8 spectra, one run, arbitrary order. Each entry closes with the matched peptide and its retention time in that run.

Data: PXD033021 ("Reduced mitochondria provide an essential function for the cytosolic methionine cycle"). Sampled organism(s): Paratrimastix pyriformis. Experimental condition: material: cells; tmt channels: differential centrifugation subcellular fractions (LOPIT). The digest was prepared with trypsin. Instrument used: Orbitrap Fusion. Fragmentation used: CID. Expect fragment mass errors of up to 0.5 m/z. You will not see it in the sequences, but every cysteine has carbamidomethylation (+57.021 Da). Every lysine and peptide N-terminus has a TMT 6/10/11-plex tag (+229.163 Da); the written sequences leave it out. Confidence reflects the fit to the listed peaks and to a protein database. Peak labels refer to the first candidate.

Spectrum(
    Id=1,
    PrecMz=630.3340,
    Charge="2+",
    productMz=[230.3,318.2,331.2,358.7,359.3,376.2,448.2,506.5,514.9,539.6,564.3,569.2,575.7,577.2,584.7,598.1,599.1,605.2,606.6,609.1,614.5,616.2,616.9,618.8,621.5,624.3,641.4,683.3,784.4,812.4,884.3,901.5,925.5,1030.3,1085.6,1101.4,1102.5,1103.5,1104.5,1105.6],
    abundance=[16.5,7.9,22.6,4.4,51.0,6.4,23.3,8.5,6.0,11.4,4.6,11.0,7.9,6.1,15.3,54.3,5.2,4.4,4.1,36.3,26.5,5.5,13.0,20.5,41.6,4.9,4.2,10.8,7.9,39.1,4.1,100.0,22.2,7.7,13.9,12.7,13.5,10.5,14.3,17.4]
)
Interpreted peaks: y3 at 448.2; y4 at 577.2; y7 at 901.5; b1 at 359.3; b3 at 569.2; b4 at 683.3; b5 at 812.4; b6 at 925.5; b7 at 1085.6; y2-NH3 at 318.2; y7-NH3 at 884.3; a1 at 331.2; a5 at 784.4; prec-H2O 2+ at 621.5
ID: EPLNELCR - firm, 99%
Elution time: 70.9 minutes

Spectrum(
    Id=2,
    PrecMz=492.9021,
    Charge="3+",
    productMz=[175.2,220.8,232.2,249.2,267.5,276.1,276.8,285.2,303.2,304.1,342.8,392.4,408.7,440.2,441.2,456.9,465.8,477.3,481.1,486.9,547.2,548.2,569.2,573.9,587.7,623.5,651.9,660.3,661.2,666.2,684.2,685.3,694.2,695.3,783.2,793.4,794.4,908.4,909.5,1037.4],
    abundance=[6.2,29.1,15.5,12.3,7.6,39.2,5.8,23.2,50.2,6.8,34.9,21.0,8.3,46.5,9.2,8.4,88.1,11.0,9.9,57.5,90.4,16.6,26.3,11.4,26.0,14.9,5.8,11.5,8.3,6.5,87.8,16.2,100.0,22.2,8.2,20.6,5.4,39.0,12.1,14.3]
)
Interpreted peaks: y1 at 175.2; y2 at 232.2; y3 at 303.2; y4 at 440.2; y4 2+ at 220.8; y5 at 569.2; y5 2+ at 285.2; y6 at 684.2; y6 2+ at 342.8; y7 at 783.2; y7 2+ at 392.4; y8 2+ at 465.8; b3 at 547.2; b4 at 694.2; b5 at 793.4; b6 at 908.4; b7 at 1037.4; b8 2+ at 587.7; b9 2+ at 623.5; b10 2+ at 651.9; y5-H2O 2+ at 276.1; y8-H2O 2+ at 456.9; prec-H2O 3+ at 486.9; y4 isotope at 441.2; b3 isotope at 548.2; y6 isotope at 685.3; b4 isotope at 695.3; b5 isotope at 794.4; b6 isotope at 909.5
ID: DSDFVDEHAGR - firm, 99%
Elution time: 49.6 minutes

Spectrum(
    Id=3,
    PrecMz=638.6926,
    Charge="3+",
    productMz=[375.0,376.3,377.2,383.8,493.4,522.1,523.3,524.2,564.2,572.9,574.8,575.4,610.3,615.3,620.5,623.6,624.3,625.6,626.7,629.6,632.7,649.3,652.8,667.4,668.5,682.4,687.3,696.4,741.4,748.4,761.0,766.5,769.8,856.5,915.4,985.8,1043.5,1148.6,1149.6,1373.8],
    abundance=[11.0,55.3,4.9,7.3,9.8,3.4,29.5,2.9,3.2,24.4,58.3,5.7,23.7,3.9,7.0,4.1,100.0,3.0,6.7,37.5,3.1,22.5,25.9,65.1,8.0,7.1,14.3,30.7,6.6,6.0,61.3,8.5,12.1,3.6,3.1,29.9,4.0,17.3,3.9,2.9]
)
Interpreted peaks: y1 at 376.3; y2 at 523.3; y3 at 610.3; y4 at 667.4; y5 at 766.5; y5 2+ at 383.8; b5 at 741.4; b6 at 856.5; b7 2+ at 493.4; b8 at 1148.6; b8 2+ at 574.8; b10 2+ at 652.8; b11 2+ at 696.4; b12 2+ at 769.8; y4-H2O at 649.3; y5-H2O at 748.4; b9-H2O 2+ at 615.3; b11-H2O at 1373.8; b11-H2O 2+ at 687.3; b12-H2O 2+ at 761.0; b9 2+ or b4-H2O at 624.3; prec-H2O 3+ at 632.7; y1 isotope at 377.2; y2 isotope at 524.2; y4 isotope at 668.5; b8 isotope at 1149.6
ID: IAIDVDEYVGSFK - firm, 99%
Elution time: 139.9 minutes

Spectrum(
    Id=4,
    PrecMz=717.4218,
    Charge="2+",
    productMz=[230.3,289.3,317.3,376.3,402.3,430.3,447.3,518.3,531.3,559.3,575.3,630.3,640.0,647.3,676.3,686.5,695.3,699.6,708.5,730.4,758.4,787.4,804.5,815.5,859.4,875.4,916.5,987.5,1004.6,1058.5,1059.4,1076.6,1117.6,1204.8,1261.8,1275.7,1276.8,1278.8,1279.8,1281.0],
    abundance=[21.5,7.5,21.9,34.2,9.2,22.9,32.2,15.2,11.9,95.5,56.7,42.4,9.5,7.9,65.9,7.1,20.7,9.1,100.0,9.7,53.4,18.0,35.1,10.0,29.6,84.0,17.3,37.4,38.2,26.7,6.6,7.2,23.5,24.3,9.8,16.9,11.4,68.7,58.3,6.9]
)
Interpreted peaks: y1 at 376.3; y2 at 447.3; y3 at 518.3; y4 at 575.3; y5 at 676.3; y6 at 804.5; y7 at 875.4; y8 at 1004.6; y9 at 1117.6; b1 at 317.3; b2 at 430.3; b3 at 559.3; b4 at 630.3; b5 at 758.4; b6 at 859.4; b7 at 916.5; b8 at 987.5; b9 at 1058.5; y6-NH3 at 787.4; a1 at 289.3; a2 at 402.3; a3 at 531.3; a5 at 730.4; prec-H2O 2+ at 708.5; b9 isotope at 1059.4
ID: SLEAQTGAAK - firm, 99%
Elution time: 57.3 minutes

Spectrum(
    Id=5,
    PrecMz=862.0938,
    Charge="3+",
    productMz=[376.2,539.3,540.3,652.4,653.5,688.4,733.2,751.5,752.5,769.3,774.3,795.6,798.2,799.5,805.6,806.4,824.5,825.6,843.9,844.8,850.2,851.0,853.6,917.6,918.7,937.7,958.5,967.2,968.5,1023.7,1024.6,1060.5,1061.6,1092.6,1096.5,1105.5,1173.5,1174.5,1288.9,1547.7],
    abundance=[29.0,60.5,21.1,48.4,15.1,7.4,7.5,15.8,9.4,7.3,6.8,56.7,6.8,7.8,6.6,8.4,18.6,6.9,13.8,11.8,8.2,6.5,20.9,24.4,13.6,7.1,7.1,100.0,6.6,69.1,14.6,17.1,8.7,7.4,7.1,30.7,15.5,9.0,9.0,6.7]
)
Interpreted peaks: y1 at 376.2; y2 at 539.3; y3 at 652.4; y4 at 751.5; y6 at 937.7; b4 at 688.4; b8 at 1060.5; b9 at 1173.5; b12 2+ at 774.3; b13 2+ at 824.5; b15 2+ at 917.6; b16 2+ at 967.2; b17 2+ at 1023.7; b18 2+ at 1105.5; b14-H2O 2+ at 843.9; y2 isotope at 540.3; y3 isotope at 653.5; y4 isotope at 752.5; b8 isotope at 1061.6; b9 isotope at 1174.5
ID: EAEEEDGALDEETGEVLYK - firm, 99%
Elution time: 106.3 minutes

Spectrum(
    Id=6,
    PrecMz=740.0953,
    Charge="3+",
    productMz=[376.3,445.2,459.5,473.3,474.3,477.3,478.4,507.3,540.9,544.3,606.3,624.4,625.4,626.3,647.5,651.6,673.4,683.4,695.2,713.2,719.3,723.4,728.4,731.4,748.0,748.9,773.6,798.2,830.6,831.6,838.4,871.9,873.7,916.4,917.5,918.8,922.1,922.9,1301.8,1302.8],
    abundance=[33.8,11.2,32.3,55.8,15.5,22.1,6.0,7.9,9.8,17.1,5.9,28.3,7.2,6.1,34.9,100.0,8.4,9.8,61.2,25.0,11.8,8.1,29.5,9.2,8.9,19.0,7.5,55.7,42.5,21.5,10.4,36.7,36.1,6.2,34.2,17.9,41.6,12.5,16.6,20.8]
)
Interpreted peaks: y1 at 376.3; y2 at 473.3; y3 at 544.3; y4 at 673.4; y6 at 917.5; y6 2+ at 459.5; y7 2+ at 540.9; y10 2+ at 695.2; b4 at 683.4; b5 at 830.6; b9 at 1301.8; b9 2+ at 651.6; b11 2+ at 773.6; b12 2+ at 838.4; b13 2+ at 873.7; b14 2+ at 922.1; y2 isotope at 474.3; b5 isotope at 831.6
ID: LLVQFPPNYPFEAPK - firm, 99%
Elution time: 146.0 minutes

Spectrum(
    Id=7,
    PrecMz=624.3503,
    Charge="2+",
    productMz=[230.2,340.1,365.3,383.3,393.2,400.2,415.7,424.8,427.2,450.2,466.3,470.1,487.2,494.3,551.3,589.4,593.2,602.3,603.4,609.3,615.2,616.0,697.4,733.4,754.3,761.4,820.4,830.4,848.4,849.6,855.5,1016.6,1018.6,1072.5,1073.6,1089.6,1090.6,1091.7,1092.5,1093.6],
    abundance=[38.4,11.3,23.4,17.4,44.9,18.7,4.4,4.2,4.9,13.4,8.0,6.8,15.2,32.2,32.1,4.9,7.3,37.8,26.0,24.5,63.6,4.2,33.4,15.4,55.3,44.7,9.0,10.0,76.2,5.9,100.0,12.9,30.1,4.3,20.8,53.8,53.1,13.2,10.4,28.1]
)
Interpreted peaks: y4 at 400.2; y5 at 487.2; y7 at 697.4; y8 at 754.3; y9 at 855.5; b1 at 393.2; b2 at 494.3; b3 at 551.3; b5 at 761.4; b6 at 848.4; b8 at 1016.6; b9 at 1073.6; y4-NH3 at 383.3; y5-NH3 at 470.1; y7-H2O 2+ at 340.1; b6-H2O at 830.4; a1 at 365.3; a2 at 466.3; a6 at 820.4; prec-H2O 2+ at 615.2
ID: YTGPISPAGR - firm, 99%
Elution time: 63.8 minutes

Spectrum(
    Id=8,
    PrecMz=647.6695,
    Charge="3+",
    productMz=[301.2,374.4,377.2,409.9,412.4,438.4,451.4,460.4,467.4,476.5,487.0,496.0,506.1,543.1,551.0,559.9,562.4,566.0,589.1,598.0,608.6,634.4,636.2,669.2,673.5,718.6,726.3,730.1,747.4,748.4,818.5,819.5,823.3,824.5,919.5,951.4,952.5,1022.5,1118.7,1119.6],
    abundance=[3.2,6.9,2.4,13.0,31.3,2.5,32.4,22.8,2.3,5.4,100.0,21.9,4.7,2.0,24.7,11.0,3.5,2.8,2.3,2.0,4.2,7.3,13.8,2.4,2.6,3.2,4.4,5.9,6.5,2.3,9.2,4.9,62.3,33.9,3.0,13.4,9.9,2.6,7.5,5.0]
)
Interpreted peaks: y3 at 377.2; y4 at 506.1; y5 at 669.2; y6 at 726.3; y7 at 823.3; y7 2+ at 412.4; y8 at 951.4; y9 at 1022.5; y10 2+ at 562.4; y11 2+ at 598.0; b4 at 634.4; b5 at 747.4; b6 at 818.5; b6 2+ at 409.9; b7 at 919.5; b7 2+ at 460.4; b8 2+ at 496.0; b9 at 1118.7; b9 2+ at 559.9; b8-H2O 2+ at 487.0; b9-H2O 2+ at 551.0; b5 isotope at 748.4; b6 isotope at 819.5; y7 isotope at 824.5; y8 isotope at 952.5; b9 isotope at 1119.6
ID: SVAFLATAQPGYESDR - firm, 99%
Elution time: 100.0 minutes